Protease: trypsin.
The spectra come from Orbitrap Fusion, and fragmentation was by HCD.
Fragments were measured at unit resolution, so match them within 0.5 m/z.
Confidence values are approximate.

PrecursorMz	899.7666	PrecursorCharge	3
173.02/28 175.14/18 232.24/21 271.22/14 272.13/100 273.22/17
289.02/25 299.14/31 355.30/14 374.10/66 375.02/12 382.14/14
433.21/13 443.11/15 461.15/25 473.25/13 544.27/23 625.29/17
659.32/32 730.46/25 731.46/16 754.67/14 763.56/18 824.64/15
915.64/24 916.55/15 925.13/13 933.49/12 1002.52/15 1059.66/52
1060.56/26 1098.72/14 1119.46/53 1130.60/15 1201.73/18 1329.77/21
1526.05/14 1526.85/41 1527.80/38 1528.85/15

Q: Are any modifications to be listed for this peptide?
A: Yes. Modification entry: carbamylation on the N-terminus.

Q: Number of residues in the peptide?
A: Number of residues: 32.

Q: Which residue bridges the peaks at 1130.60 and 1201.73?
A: The spacing of 71.13 matches alanine (A), whose residue mass is 71.04.

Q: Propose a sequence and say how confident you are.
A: (+43.01)-ESGGSPGTVGGVSGPVGAAAGSGQADAVAAGR
Match confidence: 0.85
Other contenders: -

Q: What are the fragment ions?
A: y1 +R at 175.14, y2 +G at 232.24, y5 +VAA at 473.25, y6 +A at 544.27, y7 +D at 659.32, y8 +A at 730.46, y10 +GQ at 915.64, y11 +S at 1002.52, y12 +G at 1059.66, y13 +A at 1130.60, y14 +A at 1201.73, y16 +GA at 1329.77, y18^2+ +PV at 763.56, y27^2+ at 1119.46, b1 +(+43.01)-E at 173.02, b5 at 461.15, y18-H2O^2+ at 754.67, b3-H2O at 299.14, b5-H2O at 443.11, a3 at 289.02, a5 at 433.21, y4 or b4 at 374.10, y10 M+1 at 916.55, y12 M+1 at 1060.56

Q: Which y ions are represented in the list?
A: y1, y2, y5, y6, y7, y8, y10, y11, y12, y13, y14, y16, y18 and y27.